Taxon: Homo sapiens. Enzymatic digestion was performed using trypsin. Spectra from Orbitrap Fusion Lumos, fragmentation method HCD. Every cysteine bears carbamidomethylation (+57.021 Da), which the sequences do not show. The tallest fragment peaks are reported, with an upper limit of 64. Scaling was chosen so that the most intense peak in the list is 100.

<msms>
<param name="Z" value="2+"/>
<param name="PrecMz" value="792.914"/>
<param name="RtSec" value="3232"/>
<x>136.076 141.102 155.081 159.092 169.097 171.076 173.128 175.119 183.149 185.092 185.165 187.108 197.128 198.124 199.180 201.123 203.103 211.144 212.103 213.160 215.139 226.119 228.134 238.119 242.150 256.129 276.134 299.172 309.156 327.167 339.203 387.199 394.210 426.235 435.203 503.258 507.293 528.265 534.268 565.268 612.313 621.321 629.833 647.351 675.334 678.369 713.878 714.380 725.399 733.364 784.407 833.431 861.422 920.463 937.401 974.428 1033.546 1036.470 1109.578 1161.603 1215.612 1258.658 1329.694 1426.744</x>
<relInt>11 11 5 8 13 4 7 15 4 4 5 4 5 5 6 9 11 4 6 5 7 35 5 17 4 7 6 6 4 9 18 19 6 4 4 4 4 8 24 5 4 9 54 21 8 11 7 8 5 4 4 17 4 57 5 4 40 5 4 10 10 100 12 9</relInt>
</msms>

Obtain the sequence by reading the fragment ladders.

Charge 2+ and m/z 792.914 put the neutral mass of the precursor at 1583.813 Da.

y fragments, read from the C-terminus, starting with one water and one proton (19.018):
y1 175.119: +156.101 = R
y3 387.199: +212.080 = a gap that fits D + P (order open)
y4 534.268: +147.069 = F
y5 647.351: +113.083 = L/I
y6 833.431: +186.080 = W
y7 920.463: +87.032 = S
y8 1033.546: +113.083 = L/I
y9 1161.603: +128.057 = Q
y10 1258.658: +97.055 = P
y11 1329.694: +71.036 = A
y12 1426.744: +97.050 = P
Subtracting the last y ion from MH+: 158.08 = a gap that fits A + S, or G + T (order open)

b ladder (N-terminus first), start = proton (1.007):
b(n) 256.129: +255.122 = a stretch of undetermined residues
b(n) 327.167: +71.038 = A

From these steps alone: <gap 158.08>PAPQLSWLF<gap 212.080>R. I and L are not distinguished.

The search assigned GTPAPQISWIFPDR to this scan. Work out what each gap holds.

The gap of 158.08 is GT, calculated 158.069.
The gap of 212.080 is PD, calculated 212.080.
Calculated mass 1583.810 Da; observed 1583.813 Da.

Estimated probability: 99%
Matched peaks: 141.102 = int PA-CO | 159.092 = imm(W) | 169.097 = int PA | 173.128 = int IS-CO | 175.119 = y1 | 198.124 = int PQ-CO | 201.123 = int IS | 226.119 = int PQ | 228.134 = a3 | 238.119 = b3-H2O | 242.150 = int QI | 256.129 = b3 | 299.172 = a4 | 309.156 = b4-H2O | 327.167 = b4 | 339.203 = int PQI | 387.199 = y3 | 394.210 = int PAPQ | 426.235 = int PQIS | 507.293 = int PAPQI | 534.268 = y4 | 612.313 = int PQISW | 621.321 = y10-NH3^2 | 629.833 = y10^2 | 647.351 = y5 | 713.878 = y12^2 | 714.380 = y12^2 iso1 | 725.399 = int PQISWI | 833.431 = y6 | 920.463 = y7 | 1033.546 = y8 | 1161.603 = y9 | 1258.658 = y10 | 1329.694 = y11 | 1426.744 = y12